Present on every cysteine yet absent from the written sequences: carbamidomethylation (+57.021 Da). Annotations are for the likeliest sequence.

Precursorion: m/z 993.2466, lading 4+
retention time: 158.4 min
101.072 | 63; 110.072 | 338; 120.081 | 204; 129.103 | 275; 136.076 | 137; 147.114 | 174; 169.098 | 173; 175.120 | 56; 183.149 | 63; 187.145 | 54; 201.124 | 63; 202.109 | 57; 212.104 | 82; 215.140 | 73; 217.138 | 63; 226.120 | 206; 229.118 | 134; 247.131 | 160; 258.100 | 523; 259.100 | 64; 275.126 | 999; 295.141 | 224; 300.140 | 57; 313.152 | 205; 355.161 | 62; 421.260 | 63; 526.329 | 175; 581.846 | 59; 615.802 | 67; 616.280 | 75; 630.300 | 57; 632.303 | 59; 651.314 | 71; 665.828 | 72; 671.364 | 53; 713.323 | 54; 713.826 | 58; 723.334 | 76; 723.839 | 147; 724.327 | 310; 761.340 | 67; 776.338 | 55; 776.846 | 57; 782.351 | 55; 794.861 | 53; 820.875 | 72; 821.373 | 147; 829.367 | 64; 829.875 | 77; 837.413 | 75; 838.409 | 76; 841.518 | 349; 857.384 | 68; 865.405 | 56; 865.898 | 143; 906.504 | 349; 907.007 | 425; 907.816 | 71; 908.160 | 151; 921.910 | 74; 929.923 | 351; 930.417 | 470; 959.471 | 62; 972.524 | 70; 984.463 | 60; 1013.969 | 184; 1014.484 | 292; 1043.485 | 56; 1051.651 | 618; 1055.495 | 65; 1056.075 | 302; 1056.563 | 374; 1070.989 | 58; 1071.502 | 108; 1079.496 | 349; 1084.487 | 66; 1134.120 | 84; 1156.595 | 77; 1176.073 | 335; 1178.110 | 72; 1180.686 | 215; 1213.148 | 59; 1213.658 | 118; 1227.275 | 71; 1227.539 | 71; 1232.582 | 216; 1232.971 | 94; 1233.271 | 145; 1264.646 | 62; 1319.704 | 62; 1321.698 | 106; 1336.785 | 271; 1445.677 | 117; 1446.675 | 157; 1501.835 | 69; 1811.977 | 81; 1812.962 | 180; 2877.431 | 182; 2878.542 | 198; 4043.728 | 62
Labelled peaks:
immonium Q 101.072
immonium H 110.072
y1-H2O 129.103
immonium Y 136.076
y1 147.114
internal PA 169.098
internal VE-CO 201.124
internal PQ 226.120
internal VE 229.118
a2 247.131
b2 275.126
internal PAM 300.140
internal PQE 355.161
y7++ 421.260
y9++ 526.329
y10-H2O++ 581.846
b13-H2O++ 713.323
b13-NH3++ 713.826
b16-H2O++ 820.875
b16-NH3++ 821.373
b16++ 829.875
y7 841.518
b17++ 865.405
y16++ 907.007
b18++ 929.923
b18++ isotope 930.417
y17++ 972.524
b20++ 1013.969
y9 1051.651
y19++ 1056.563
b21-NH3++ 1070.989
b21++ 1079.496
y21++ 1156.595
y10 1180.686
b24-NH3++ 1227.539
b35+++ 1232.582
y12 1336.785
y16 1812.962
Possible identities:
- HHPSNKEEEGLANGSAAEPAMPN[Deamidated]TYGVEPLPQEVLKK, probability 0.85
- HHPSNKEEEGLANGSAAEPAMPNTYGVEPLPQEVLKK picked at isotope +1, probability 0.05
PTMs: deamidation on N23 | Molecular formula: C172H269N47O59S | Monoisotopic mass: 3968.9214 Da | Cleavages seen: 12 of 36 | Precursor neutral mass: 3968.957 Da | Residues the ladder does not order: P3-A16, P19-A20, P22-Y25, G26-V27, P29-L30, P31-L35

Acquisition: Species of origin: Homo sapiens. The sample: material: cell line; strain: A2780. Protein cleavage by trypsin. Frag. method: HCD.